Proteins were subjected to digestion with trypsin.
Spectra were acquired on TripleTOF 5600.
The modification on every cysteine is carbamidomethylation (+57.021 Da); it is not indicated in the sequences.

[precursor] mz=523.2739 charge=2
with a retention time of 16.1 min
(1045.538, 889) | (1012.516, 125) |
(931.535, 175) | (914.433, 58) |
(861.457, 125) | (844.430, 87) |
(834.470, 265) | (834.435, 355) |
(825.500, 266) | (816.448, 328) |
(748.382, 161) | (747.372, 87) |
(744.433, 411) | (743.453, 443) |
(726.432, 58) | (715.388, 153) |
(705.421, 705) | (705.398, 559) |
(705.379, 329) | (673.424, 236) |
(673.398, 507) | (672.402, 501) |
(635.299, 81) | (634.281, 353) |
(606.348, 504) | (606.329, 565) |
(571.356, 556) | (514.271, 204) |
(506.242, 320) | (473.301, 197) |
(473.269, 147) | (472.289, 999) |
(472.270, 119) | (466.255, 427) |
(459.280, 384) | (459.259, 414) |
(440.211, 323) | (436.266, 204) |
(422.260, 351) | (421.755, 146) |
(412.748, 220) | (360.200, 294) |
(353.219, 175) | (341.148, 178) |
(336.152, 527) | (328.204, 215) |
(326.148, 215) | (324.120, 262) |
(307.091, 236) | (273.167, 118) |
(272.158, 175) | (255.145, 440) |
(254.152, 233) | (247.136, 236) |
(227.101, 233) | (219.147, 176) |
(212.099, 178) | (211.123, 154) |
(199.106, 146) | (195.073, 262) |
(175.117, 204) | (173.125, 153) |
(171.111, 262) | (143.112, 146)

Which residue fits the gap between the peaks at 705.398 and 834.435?
Gap: 129.037 | Match: glutamate (E) | Residue mass: 129.043

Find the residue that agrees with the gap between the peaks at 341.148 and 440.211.
They sit 99.063 apart, and that matches valine (V) (residue mass 99.068).

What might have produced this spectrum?
1) NPEVFVNAR	99%

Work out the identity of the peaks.
175.12 (y1), 195.07 (b2-NH3), 212.10 (b2), 324.12 (b3-NH3), 341.15 (b3), 353.22 (y6++), 360.20 (y3), 440.21 (b4), 459.26 (y4), 466.26 (y8++), 514.27 (parent-H2O++), 606.33 (y5), 705.40 (y6), 816.45 (y7-H2O), 834.44 (y7), 914.43 (y8-NH3), 931.54 (y8), 1045.54 (parent)